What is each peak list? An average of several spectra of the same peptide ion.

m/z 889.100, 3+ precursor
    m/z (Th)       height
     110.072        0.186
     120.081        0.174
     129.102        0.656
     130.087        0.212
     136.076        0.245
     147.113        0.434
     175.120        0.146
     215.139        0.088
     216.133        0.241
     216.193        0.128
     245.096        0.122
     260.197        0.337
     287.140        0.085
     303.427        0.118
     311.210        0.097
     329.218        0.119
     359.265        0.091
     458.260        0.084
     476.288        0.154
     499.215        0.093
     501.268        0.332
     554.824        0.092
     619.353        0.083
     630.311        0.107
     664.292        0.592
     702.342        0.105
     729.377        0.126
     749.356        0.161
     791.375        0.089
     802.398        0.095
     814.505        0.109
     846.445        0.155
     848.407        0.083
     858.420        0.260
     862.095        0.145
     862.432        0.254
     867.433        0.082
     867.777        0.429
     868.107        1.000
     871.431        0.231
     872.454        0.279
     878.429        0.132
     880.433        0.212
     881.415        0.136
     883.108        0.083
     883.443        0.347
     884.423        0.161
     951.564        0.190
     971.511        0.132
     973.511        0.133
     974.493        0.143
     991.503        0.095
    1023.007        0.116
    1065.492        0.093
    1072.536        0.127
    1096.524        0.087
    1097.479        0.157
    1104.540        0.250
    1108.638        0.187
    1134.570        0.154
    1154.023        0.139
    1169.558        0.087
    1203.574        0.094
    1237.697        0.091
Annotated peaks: 147.113: y1 +K; 260.197: y2 +L; 359.265: y3 +V; 814.505: y7; 951.564: y8 +H; 476.288: y8(2+); 1104.540: y19(2+); 216.133: b2 +SK; 329.218: b3 +L; 458.260: b4 +E; 1097.479: b19(2+); 1154.023: b20(2+) +I; 1203.574: b21(2+) +V; 129.102: y1-H2O; 130.087: y1-NH3; 1072.536: y19-CH4SO(2+); 311.210: b3-H2O; 848.407: b7-H2O; 867.777: prec-CH4SO(3+); 883.108: prec-H2O(3+); 883.443: prec-NH3(3+); 110.072: immonium H; 120.081: immonium F; 868.107: prec-CH4SO(3+) iso1
ID: SKLENM[+15.9949]FAN[+0.9840]M[+15.9949]TEGEVHEVNIVLK
How sure: 0.55
Other candidates: SKLEN[+0.9840]M[+15.9949]FANM[+15.9949]TEGEVHEVNIVLK, probability 0.35
The fragments leave the site open.
Source protein: Translation initiation factor IF-2 (infB, P0A705)

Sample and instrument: The material is from Escherichia coli. Frag. method: HCD.